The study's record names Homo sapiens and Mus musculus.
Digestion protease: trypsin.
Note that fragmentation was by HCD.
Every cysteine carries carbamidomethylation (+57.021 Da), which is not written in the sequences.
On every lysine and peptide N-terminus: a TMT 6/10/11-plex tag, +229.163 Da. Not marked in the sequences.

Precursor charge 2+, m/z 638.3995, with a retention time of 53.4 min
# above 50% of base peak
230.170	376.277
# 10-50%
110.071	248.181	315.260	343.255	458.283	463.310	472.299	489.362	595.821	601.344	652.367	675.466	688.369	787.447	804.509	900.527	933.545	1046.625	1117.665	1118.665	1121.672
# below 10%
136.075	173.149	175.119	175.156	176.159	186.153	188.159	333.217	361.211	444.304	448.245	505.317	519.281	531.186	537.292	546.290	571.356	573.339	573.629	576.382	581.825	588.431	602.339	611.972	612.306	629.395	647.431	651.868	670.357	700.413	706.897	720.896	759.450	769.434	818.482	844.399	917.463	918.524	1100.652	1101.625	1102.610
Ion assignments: 230.170 is tag ion, 315.260 is a1, 343.255 is b1, 376.277 is y1, 444.304 is a2, 472.299 is b2, 489.362 is y2, 588.431 is y3, 601.344 is b3, 629.395 is p-H2O^2, 670.357 is b4-H2O, 675.466 is y4, 688.369 is b4, 759.450 is a5, 769.434 is b5-H2O, 787.447 is b5, 804.509 is y5, 900.527 is b6, 933.545 is y6
Putative IDs:
1. IEESVIK - high, 99%
Calculated mass: 1274.7851 Da
Mass error: -0.5 ppm
Explained intensity: 51%
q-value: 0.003
Precursor neutral mass: 1274.784 Da
Residues whose order the peaks leave open: none